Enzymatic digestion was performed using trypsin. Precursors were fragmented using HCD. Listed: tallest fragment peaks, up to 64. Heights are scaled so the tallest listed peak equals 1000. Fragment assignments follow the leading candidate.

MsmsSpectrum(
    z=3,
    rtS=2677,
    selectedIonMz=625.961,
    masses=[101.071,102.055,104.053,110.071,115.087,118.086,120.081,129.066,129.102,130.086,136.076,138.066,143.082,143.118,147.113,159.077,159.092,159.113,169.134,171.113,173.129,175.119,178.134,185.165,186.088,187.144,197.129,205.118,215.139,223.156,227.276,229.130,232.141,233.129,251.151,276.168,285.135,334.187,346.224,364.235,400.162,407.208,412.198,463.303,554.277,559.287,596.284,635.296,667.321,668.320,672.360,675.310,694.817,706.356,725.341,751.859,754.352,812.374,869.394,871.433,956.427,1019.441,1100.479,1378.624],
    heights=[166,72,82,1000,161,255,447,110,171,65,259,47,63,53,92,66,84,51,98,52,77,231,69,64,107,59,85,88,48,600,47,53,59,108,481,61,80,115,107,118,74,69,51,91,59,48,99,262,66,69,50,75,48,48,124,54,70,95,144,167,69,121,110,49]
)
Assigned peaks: 175.119 -> y1 +R, 276.168 -> y2 +T, 407.208 -> y3 +M, 554.277 -> y4 +F, 668.320 -> y5 +N, 725.341 -> y6 +G, 812.374 -> y7 +S, 869.394 -> y8 +G, 956.427 -> y9 +S, 1100.479 -> y11 +GS, 129.066 -> b2 +GA, 186.088 -> b3 +G, 101.071 -> a2, 104.053 -> Imm-M, 120.081 -> Imm-F
Suggested sequence: GAGASATLFGSSGSGNFMTR, probability 99%
Formula: C78H122N24O28S
Monoisotopic mass: 1874.8581 Da
Matched intensity: 24%
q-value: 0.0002
Specificity: one end was not made by the enzyme
Residues the ladder does not order: G1-A2, A4-F9, G10-S11